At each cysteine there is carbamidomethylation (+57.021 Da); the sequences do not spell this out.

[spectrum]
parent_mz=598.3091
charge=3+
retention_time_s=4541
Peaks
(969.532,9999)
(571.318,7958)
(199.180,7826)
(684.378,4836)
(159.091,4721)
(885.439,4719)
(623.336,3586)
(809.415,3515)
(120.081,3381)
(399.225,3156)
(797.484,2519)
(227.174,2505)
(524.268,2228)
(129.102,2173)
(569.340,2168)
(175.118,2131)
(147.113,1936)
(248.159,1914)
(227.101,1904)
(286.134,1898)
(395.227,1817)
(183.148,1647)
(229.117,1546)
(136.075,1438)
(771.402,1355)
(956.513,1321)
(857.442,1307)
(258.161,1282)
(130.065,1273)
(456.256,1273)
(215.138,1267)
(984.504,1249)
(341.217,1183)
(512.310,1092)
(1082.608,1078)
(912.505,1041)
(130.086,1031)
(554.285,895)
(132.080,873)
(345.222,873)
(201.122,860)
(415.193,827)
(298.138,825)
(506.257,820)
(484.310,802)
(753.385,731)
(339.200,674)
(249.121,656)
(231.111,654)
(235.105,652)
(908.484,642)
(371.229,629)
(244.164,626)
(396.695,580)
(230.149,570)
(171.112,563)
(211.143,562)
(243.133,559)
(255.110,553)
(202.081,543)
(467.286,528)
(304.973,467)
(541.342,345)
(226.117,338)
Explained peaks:
* 120.08 = Imm-F
* 129.10 = y1-H2O
* 130.09 = y1-NH3
* 147.11 = y1
* 159.09 = Imm-W
* 230.15 = y2-H2O
* 248.16 = y2
* 395.23 = y3
* 396.70 = y6-NH3 2+
* 415.19 = WVE internal
* 456.26 = b4
* 506.26 = y4-H2O
* 524.27 = y4
* 541.34 = a5
* 569.34 = b5
* 623.34 = y5
* 753.39 = b7-H2O
* 771.40 = b7
* 809.42 = y6
* 857.44 = a8
* 885.44 = b8
* 908.48 = y7
* 956.51 = a9
* 984.50 = b9
Peptide: RIEGLDSNVWVEFTK (0.99)
Modified residues: none; Formula: C81H125N21O25; Calculated monoisotopic mass: 1791.9155 Da; Backbone bonds with an ion: 10 of 14; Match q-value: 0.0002; From protein: Kynurenine--oxoglutarate transaminase 3 (Kyat3, Q71RI9); Residues: 45-59; Taxon: Mus musculus; Neutral mass: 1791.905 Da

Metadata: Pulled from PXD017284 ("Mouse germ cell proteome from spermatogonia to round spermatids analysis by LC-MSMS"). Sample species: Mus musculus. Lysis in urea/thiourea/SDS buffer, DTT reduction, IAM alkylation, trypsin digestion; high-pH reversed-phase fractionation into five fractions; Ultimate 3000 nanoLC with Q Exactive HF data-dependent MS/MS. Experimental condition: material: male germ cells; fraction: fraction 3. Protease used: trypsin. The instrument was Q Exactive HF, and the fragmentation method was HCD.